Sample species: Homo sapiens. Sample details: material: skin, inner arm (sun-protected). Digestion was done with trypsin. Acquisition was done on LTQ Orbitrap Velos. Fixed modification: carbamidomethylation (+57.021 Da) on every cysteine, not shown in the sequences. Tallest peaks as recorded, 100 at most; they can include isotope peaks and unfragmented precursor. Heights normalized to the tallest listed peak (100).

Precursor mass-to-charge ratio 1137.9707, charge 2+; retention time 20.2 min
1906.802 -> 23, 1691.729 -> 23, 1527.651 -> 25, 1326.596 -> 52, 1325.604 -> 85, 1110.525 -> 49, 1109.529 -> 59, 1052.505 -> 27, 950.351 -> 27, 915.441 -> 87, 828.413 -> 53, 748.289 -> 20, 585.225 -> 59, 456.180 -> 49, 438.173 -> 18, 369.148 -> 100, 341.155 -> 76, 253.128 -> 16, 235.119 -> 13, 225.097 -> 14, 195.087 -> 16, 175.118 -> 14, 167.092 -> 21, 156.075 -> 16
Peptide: SSGHSEYSDSEGHSGFSQRPH (99%)
Mods: none | Molecular formula: C93H131N31O37 | Calculated mass: 2273.9322 Da | Error: -2.4 ppm | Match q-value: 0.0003 | Taxon: Homo sapiens | Precursor neutral mass: 2273.927 Da | Termini: one end was not made by the enzyme
Explained peaks: 369.148 -> b4; 915.441 -> y8; 1325.604 -> y12; 341.155 -> a4; 1109.529 -> y10; 585.225 -> b6; 828.413 -> y7; 1326.596 -> y12 isotope; 456.180 -> b5; 1110.525 -> y10 isotope; 950.351 -> b9; 1052.505 -> y9; 1527.651 -> y14; 1906.802 -> y17; 167.092 -> internal GH-CO; 748.289 -> b7; 438.173 -> b5-H2O; 195.087 -> internal GH; 156.075 -> y1; 253.128 -> y2; 225.097 -> internal HS; 235.119 -> y2-H2O